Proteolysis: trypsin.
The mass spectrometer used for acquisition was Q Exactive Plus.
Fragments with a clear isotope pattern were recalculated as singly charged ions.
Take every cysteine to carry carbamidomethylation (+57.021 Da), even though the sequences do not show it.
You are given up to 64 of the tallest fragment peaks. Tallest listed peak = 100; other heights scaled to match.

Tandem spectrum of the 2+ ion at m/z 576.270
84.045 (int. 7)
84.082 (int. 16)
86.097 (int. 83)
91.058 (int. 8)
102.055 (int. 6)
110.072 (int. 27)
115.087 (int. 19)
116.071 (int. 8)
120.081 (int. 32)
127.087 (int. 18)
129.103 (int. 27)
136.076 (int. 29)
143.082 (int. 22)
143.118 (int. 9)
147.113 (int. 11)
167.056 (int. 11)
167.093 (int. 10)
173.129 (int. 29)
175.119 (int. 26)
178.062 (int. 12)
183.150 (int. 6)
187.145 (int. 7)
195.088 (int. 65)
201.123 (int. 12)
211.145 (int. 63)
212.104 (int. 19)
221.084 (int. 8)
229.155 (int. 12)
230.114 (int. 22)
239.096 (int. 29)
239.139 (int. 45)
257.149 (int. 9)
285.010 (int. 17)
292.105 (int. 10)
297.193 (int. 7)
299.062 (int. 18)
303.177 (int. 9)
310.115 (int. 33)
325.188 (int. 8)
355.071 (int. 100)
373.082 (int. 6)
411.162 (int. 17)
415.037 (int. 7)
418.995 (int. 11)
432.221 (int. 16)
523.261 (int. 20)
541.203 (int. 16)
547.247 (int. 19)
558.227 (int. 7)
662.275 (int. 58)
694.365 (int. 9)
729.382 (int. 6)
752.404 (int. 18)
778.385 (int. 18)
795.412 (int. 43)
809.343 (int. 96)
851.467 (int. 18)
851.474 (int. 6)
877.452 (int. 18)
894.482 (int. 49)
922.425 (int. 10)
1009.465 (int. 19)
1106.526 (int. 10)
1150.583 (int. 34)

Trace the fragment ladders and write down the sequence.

For precursor m/z 576.270 and charge 2+: neutral mass 1150.525 Da.

Beginning at water plus a proton (19.018), read the y ions from the C-terminus:
y1 175.119: +156.101 = R
y2 303.177: +128.058 = Q
y3 432.221: +129.044 = E
y4 547.247: +115.026 = D
y5 662.275: +115.028 = a mass that would fit D
y6 809.343: +147.068 = F
y7 922.425: +113.082 = L/I
y8 1009.465: +87.040 = S
What remains between the final y ion and the whole peptide (MH+)? 142.07 = a mass that would fit A + A

Start at 1.007 (a proton) and follow the b series from the N-terminus:
b2 143.082: +142.075 = a mass that would fit A + A
b3 230.114: +87.032 = S

These singly charged ions give only part of the sequence: <142.075>SLF<115.028>DEQR. Leu and Ile weigh the same, so both are written L.

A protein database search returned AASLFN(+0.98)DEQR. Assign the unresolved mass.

- AA: calculated 142.074, observed 142.075
- N(+0.98): calculated 115.027, observed 115.028
The peptide's calculated mass is 1150.525 Da.

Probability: 99%
Interpreted peaks: 809.343 [y6], 86.097 [Imm-L/I], 662.275 [y5], 120.081 [Imm-F], 175.119 [y1], 143.082 [b2], 230.114 [b3], 1009.465 [y8], 115.087 [a2], 212.104 [b3-H2O], 547.247 [y4], 432.221 [y3], 922.425 [y7], 303.177 [y2], 325.188 [b4-H2O], 84.045 [Imm-E-H2O], 102.055 [Imm-E]